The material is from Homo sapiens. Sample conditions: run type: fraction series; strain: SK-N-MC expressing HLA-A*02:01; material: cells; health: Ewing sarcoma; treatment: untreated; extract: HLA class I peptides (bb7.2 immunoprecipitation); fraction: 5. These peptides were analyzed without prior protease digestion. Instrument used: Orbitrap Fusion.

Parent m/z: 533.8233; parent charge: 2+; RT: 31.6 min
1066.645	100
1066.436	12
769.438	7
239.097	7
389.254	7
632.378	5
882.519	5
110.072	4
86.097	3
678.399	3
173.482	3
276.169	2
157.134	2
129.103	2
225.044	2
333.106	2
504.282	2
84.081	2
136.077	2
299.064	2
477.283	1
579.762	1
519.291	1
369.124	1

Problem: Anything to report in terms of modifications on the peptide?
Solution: No reportable modification.

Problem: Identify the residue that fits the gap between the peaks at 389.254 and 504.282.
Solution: Observed difference: 115.028. Matching residue: aspartate (D). Residue mass: 115.027.

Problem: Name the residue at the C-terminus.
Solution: Leucine or isoleucine, L/I.

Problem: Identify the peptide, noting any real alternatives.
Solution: ALLHKDTRL - firm, 99%

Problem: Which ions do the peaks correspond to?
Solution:
84.081  imm K-NH3
86.097  imm L/I
110.072  imm H
157.134  a2
389.254  y3
504.282  y4
632.378  y5
678.399  b6
769.438  y6
882.519  y7
1066.645  precursor